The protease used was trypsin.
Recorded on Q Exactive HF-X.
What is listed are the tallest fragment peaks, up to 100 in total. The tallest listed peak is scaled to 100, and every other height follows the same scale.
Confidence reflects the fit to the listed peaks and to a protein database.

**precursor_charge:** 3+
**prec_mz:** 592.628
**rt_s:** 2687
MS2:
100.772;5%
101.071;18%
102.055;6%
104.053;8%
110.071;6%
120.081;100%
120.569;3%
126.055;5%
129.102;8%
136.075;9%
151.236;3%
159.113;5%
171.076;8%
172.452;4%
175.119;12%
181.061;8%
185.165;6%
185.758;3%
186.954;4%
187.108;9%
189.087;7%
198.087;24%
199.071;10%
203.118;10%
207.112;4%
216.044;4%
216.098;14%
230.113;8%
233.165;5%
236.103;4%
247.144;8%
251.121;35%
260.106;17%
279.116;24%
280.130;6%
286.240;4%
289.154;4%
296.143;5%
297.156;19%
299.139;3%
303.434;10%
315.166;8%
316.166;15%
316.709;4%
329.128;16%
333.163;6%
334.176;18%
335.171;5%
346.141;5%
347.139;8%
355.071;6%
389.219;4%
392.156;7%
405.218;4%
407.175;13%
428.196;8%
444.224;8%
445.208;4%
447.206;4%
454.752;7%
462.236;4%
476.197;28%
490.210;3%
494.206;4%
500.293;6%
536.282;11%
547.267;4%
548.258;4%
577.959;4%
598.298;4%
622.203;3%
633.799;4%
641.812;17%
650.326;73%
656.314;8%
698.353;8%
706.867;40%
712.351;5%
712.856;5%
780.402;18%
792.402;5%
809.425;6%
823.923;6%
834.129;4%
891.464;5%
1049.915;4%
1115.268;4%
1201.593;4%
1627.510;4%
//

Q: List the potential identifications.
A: ESFLNNYVYEVSRR
Confidence: secure

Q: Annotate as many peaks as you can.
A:
102.055: a1+
120.081: imm F
136.075: imm Y
159.113: internal VS-CO
175.119: y1+
187.108: internal VS
189.087: a2+
199.071: b2-H2O+
346.141: b3-H2O+
392.156: internal NNY
405.218: y6++
454.752: y7++
462.236: internal SFLN
500.293: y4-NH3+
536.282: y8++
641.812: y10-NH3++
650.326: y10++
698.353: y11-NH3++
706.867: y11++
780.402: y12++
792.402: y6-NH3+
809.425: y6+
823.923: y13++
891.464: y7-NH3+

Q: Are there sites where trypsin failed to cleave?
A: Yes: after R13 (1 in all).

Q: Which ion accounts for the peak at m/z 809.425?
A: m/z 809.425, ion y6+, the last 6 residues (YEVSRR), charge 1+.

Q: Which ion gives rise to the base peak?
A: The ion at m/z 120.081 is imm F, corresponding to the immonium ion of phenylalanine.